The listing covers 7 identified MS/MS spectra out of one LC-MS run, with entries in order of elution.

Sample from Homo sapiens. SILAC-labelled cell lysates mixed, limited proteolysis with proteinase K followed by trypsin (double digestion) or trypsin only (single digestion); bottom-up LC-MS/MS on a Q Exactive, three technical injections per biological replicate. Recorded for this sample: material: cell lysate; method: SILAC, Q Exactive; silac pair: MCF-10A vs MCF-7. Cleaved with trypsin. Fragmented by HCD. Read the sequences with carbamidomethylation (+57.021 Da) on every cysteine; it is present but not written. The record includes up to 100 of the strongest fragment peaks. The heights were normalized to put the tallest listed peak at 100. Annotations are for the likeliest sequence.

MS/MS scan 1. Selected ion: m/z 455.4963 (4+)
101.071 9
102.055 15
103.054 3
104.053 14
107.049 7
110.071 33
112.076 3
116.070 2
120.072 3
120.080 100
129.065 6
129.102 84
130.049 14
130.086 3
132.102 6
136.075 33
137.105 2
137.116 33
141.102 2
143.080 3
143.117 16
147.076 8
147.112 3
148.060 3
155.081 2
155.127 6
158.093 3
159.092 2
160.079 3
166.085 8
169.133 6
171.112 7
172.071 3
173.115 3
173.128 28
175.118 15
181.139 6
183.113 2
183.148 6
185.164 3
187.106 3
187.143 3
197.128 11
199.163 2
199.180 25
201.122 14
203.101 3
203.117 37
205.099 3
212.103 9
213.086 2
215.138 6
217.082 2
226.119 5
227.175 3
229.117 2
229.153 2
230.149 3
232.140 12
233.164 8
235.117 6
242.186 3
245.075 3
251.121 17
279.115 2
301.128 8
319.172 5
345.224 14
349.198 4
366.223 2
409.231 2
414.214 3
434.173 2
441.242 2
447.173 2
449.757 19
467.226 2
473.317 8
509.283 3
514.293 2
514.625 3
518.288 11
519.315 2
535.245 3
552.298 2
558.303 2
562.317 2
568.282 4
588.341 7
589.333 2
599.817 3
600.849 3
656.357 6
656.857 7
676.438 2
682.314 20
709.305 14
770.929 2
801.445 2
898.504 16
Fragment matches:
175.118	y1+ +R
232.140	y2+ +G
345.224	y3+ +L
173.115	y3++
473.317	y4+ +K
588.341	y5+ +D
801.445	y7+ +NV
898.504	y8+ +P
449.757	y8++
518.288	y9++ +H
599.817	y10++ +Y
656.357	y11++ +I
770.929	y13++ +TK
514.293	y13+++
279.115	b2+ +FM
158.093	y1-NH3+
441.242	y8-NH3++
509.283	y9-H2O++
251.121	a2+
414.214	int(IYH)
104.053	imm M
110.071	imm H
120.080	imm F
136.075	imm Y
514.625	y13+++ iso1
656.857	y11++ iso1
Potential peptides: {"FMTKIYHPNVDKLGR": "confident, 99%"}
Precursor mass error: -2.7 ppm
Bonds covered: 11 of 14
Taxon: Homo sapiens
Precursor neutral mass: 1817.956 Da

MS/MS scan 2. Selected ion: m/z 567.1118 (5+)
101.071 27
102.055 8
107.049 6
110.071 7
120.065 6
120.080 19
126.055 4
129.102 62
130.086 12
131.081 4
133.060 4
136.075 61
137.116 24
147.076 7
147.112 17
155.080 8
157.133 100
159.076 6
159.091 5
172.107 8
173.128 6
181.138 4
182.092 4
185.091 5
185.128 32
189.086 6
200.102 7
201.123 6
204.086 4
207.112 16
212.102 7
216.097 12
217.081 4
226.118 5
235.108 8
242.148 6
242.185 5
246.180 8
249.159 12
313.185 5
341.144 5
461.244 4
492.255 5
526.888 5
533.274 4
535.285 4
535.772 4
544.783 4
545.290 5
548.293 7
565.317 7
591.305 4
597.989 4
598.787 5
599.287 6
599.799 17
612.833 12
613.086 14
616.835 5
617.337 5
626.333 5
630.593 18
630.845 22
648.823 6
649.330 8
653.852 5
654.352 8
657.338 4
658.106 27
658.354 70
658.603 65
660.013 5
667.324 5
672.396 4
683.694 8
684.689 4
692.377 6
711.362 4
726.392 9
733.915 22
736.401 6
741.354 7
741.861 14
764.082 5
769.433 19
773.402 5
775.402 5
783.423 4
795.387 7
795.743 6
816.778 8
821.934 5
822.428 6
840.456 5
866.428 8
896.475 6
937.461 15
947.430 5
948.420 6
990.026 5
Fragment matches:
147.112	y1+ +K
246.180	y2+ +V
667.324	y5+ +EEY
795.387	y6+ +Q
866.428	y7+ +A
937.461	y8+ +A
533.274	y9++ +K
711.362	y12++ +ENL
775.402	y13++ +K
896.475	y16++ +GGK
597.989	y16+++
660.013	y17+++ +W
683.694	y18+++ +A
726.392	y19+++ +K
764.082	y20+++ +L
816.778	y22+++ +SA
840.456	y23+++ +A
185.128	b2+ +AL
313.185	b3+ +Q
129.102	y1-H2O+
130.086	y1-NH3+
157.133	a2+
101.071	imm Q
102.055	imm E
136.075	imm Y
159.091	imm W
Potential peptides: {"ALQASALKAWGGKKENLKAAQEEYVK": "confident, 99%"}
Precursor mass error: -4.1 ppm
Bonds covered: 17 of 25
Taxon: Homo sapiens
Precursor neutral mass: 2830.523 Da

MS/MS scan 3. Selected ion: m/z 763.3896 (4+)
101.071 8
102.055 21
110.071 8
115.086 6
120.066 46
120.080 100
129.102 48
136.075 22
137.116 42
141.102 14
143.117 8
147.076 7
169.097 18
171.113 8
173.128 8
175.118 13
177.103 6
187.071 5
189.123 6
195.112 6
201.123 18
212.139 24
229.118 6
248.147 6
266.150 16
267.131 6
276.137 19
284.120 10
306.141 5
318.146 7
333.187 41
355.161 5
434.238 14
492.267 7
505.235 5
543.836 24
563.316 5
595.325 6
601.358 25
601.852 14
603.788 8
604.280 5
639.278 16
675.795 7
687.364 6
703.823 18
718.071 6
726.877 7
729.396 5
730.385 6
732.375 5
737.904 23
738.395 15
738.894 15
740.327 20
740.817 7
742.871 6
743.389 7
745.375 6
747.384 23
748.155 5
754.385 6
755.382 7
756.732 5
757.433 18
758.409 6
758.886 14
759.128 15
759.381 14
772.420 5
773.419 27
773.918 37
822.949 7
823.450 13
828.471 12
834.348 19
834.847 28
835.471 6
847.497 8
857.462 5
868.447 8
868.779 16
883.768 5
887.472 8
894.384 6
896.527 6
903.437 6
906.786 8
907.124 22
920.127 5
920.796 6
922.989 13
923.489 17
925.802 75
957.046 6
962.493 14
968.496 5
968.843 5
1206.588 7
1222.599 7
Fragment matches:
175.118	y1+ +R
333.187	y3+ +SA
543.836	y9++
601.358	y10++ +D
737.904	y13++ +TGD
492.267	y13+++
773.419	y14++ +A
822.949	y15++ +V
887.472	y16++ +E
922.989	y17++ +A
925.802	y24+++
968.496	y25+++ +K
276.137	b2+ +M[Oxidation]K
603.788	b9++
703.823	b11++ +AE
868.447	b22+++
906.786	b23+++ +D
729.396	y13-NH3++
212.139	b2-CH4SO+
747.384	precursor-CH4SO++++
758.886	precursor-H2O++++
759.128	precursor-NH3++++
102.055	imm E
136.075	imm Y
759.381	precursor-NH3++++ iso1
773.918	y14++ iso1
823.450	y15++ iso1
868.779	b22+++ iso1
907.124	b23+++ iso1
923.489	y17++ iso1
Potential peptides: {"M[Oxidation]KGDYYRYLAEVATGDDKKRIIDSAR": "fairly confident, 90%"}
Precursor mass error: +0.1 ppm
Bonds covered: 12 of 25
Taxon: Homo sapiens
Precursor neutral mass: 3049.529 Da

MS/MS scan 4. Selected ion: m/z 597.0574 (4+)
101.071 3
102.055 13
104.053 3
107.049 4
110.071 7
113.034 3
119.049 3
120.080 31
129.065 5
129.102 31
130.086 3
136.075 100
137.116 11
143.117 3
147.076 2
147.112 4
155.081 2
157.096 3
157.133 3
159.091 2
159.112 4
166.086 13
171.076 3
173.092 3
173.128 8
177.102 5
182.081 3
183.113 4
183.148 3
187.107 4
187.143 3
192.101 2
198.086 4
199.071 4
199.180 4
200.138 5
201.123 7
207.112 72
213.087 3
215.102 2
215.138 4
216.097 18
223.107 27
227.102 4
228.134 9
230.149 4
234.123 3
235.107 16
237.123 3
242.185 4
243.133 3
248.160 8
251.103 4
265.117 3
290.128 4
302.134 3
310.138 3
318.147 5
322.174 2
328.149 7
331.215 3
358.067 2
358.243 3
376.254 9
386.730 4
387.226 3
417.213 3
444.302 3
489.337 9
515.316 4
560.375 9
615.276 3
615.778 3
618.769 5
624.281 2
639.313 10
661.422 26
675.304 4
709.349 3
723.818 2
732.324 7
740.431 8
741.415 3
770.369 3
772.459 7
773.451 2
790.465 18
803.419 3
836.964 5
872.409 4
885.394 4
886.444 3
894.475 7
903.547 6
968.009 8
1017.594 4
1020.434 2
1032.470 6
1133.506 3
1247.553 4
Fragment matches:
147.112	y1+ +K
248.160	y2+ +T
376.254	y3+ +K
489.337	y4+ +I
560.375	y5+ +A
661.422	y6+ +T
331.215	y6++
790.465	y7+ +E
903.547	y8+ +I
1017.594	y9+ +N
836.964	y15++
894.475	y16++ +D
968.009	y17++ +F
235.107	b2+ +AY
129.102	y1-H2O+
130.086	y1-NH3+
230.149	y2-H2O+
358.243	y3-H2O+
772.459	y7-H2O+
386.730	y7-H2O++
387.226	y7-NH3++
318.147	b3-H2O+
618.769	b11-H2O++
675.304	b12-H2O++
732.324	b13-H2O++
207.112	a2+
155.081	int(TA-H2O)
173.092	int(TA)
198.086	int(TN-H2O)
200.138	int(LN-CO)
215.138	int(IE-CO)
216.097	int(TN)
228.134	int(LN)
237.123	int(YT-CO)
242.185	int(IK)
243.133	int(IE)
265.117	int(YT)
302.134	int(ETA)
102.055	imm E
120.080	imm F
136.075	imm Y
Potential peptides: {"AYTNFDAERDALNIETAIKTK selected as M+1": "fairly confident, 90%"}
Bonds covered: 13 of 20
Precursor neutral mass: 2384.200 Da (M+1 peak)

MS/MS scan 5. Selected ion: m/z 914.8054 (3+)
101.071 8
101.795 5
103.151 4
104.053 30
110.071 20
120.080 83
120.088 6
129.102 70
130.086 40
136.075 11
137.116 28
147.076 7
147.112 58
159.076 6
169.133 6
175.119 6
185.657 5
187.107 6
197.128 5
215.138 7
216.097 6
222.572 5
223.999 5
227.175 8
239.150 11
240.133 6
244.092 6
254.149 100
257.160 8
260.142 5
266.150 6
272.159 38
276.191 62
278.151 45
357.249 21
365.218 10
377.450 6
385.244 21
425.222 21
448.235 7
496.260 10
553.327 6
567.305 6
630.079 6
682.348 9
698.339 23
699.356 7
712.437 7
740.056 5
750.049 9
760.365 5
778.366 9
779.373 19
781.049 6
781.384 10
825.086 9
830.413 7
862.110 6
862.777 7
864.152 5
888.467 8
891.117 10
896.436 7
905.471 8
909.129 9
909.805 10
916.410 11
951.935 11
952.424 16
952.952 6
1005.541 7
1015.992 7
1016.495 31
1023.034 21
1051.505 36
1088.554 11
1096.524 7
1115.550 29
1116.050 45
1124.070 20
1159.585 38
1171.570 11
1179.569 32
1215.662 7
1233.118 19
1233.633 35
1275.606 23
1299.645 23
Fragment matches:
147.112	y1+ +K
278.151	y2+ +M
425.222	y3+ +F
496.260	y4+ +A
567.305	y5+ +A
698.339	y6+ +M
951.935	y16++
1015.992	y17++ +K
1051.505	y18++ +A
1115.550	y19++ +K
1179.569	y20++ +Q
862.110	y22+++ +LI
891.117	y23+++ +S
159.076	b2+ +AS
272.159	b3+ +L
385.244	b4+ +I
712.437	b7+ +QKA
1023.034	b18++
1088.554	b19++ +M
1124.070	b20++ +A
1159.585	b21++ +A
1233.118	b22++ +F
129.102	y1-H2O+
130.086	y1-NH3+
260.142	y2-H2O+
254.149	b3-H2O+
357.249	a4+
909.129	precursor-NH3+++
227.175	int(LI)
257.160	int(QK)
101.071	imm Q
104.053	imm M
120.080	imm F
136.075	imm Y
1116.050	y19++ iso1
Potential peptides: {"ASLIQKAKLAEQAERYEDMAAFMK": "confident, 99%"}
Precursor mass error: +2.3 ppm
Bonds covered: 14 of 23
Taxon: Homo sapiens
Precursor neutral mass: 2741.394 Da

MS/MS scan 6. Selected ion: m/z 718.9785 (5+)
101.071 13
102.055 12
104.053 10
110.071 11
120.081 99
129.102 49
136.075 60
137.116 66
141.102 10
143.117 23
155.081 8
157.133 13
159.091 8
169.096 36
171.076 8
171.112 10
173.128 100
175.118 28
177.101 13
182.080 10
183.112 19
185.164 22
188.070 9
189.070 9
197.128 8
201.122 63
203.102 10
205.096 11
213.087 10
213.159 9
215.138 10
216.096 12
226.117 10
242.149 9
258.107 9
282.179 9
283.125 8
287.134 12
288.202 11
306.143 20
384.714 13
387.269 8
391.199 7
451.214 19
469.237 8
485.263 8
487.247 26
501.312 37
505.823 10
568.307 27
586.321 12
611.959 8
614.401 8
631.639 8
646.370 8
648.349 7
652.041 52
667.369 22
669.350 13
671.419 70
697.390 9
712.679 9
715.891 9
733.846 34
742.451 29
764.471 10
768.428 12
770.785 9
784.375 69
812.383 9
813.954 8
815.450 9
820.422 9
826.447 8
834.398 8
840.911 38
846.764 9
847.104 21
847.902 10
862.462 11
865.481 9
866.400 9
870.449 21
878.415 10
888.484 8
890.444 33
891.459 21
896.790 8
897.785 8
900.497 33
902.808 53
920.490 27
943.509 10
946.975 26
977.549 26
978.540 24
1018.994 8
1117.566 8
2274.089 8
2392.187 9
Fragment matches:
175.118	y1+ +R
288.202	y2+ +L
387.269	y3+ +V
501.312	y4+ +N
614.401	y5+ +L
671.419	y6+ +G
742.451	y7+ +A
846.764	y23+++
870.449	y24+++ +A
902.808	y25+++ +P
201.122	b2+ +TV
487.247	b5+ +TNA
586.321	b6+ +V
2392.187	b22+
183.112	b2-H2O+
469.237	b5-H2O+
568.307	b6-H2O+
667.369	b7-H2O+
768.428	b8-H2O+
173.128	a2+
242.149	int(IAG)
287.134	int(TNA)
101.071	imm Q
120.081	imm F
136.075	imm Y
847.104	y23+++ iso1
Potential peptides: {"TVTNAVVTVPAYFNDSQRQATKDAGTIAGLNVLR": "fairly confident, 90%"}
Precursor mass error: -8.1 ppm
Bonds covered: 14 of 33
Taxon: Homo sapiens
Precursor neutral mass: 3589.856 Da

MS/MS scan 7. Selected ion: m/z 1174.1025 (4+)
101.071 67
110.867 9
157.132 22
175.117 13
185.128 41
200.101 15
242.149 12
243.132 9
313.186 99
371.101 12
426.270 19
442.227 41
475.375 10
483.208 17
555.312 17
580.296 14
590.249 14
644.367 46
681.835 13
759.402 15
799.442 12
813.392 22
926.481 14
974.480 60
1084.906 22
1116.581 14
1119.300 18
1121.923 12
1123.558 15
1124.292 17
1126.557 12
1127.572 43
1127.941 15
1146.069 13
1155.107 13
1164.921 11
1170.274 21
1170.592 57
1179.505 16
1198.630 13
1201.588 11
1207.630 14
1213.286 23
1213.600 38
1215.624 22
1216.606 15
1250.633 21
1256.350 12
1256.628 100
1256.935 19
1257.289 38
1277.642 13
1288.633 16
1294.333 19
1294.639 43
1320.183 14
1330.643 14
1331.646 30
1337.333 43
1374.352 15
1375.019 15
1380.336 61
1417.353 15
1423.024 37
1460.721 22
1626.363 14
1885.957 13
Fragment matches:
175.117	y1+ +R
644.367	y5+
759.402	y6+ +D
974.480	y8+ +NT
1215.624	y10+ +QI
1330.643	y11+ +D
1626.363	y28++
1170.274	y30+++ +EQ
1213.286	y31+++ +E
1423.024	y36+++
1460.721	y37+++ +L
185.128	b2+ +IA
313.186	b3+ +Q
426.270	b4+ +L
555.312	b5+ +E
813.392	b7+ +EE
926.481	b8+ +L
157.132	a2+
442.227	int(AQLE)
101.071	imm Q
1331.646	y11+ iso1
Potential peptides: {"IAQLEEELEEEQGNTELINDRLKKANLQIDQINTDLNLER selected as M+1": "fairly confident, 90%"}
Bonds covered: 15 of 39
Taxon: Homo sapiens
Precursor neutral mass: 4692.381 Da (M+1 peak)